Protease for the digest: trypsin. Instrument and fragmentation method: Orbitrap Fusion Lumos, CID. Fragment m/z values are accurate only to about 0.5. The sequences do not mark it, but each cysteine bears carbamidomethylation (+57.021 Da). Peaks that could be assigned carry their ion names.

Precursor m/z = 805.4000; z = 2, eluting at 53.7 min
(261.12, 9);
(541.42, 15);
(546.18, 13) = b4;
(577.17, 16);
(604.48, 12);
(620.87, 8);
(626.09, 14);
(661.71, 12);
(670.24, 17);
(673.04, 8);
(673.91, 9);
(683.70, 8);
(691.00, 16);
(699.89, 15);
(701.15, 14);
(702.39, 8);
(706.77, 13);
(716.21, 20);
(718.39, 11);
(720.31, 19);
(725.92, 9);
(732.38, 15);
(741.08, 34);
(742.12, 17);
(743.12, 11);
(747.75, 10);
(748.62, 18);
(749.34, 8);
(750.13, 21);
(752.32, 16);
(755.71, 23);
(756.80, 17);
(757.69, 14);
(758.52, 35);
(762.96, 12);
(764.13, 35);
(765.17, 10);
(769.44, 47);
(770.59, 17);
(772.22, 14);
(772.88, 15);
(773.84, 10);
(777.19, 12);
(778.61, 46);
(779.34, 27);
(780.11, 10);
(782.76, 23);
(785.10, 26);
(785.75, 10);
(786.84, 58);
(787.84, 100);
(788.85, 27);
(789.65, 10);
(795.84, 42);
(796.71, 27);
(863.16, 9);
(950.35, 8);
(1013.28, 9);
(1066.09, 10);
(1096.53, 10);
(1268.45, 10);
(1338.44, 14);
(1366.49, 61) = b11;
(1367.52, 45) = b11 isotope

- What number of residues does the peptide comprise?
  A total of 13 residues.

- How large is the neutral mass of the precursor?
  The expression (m/z − 1.00728) × 2 evaluates to 1608.785 Da.

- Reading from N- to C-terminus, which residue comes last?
  Lysine, i.e. K.

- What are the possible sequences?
  RIFEDYQNSNVPK
ID confidence: very likely

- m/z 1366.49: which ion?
  The ion b11 gives the peak at m/z 1366.49; it corresponds to the first 11 residues (RIFEDYQNSNV), charge 1+.

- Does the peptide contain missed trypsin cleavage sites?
  The enzyme failed to cut after R1, giving a count of 1.